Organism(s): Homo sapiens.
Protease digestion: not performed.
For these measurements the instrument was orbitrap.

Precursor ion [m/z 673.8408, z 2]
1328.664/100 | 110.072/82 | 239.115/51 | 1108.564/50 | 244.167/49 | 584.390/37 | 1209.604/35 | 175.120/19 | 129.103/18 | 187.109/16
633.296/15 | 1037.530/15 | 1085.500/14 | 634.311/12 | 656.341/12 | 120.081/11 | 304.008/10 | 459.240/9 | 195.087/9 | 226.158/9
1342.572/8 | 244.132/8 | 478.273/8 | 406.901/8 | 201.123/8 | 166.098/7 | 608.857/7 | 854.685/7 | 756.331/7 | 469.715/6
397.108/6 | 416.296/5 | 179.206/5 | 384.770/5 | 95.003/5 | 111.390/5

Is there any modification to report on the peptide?
No modifications to list.

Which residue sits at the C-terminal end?
The residue is lysine (K).

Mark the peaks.
244.167 is y2; 478.273 is y4; 1037.530 is y10; 1108.564 is y11; 1209.604 is y12; 239.115 is b2; 756.331 is b8; 129.103 is y1-18; 226.158 is y2-18; 1085.500 is b11-18; 201.123 is SL internal; 110.072 is H immonium; 120.081 is F immonium

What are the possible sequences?
HTAGSSQSLSFPK
Estimated confidence: confident

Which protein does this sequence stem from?
BLOC-2 complex member HPS5 (HPS5, Q9UPZ3), residues 282 to 294.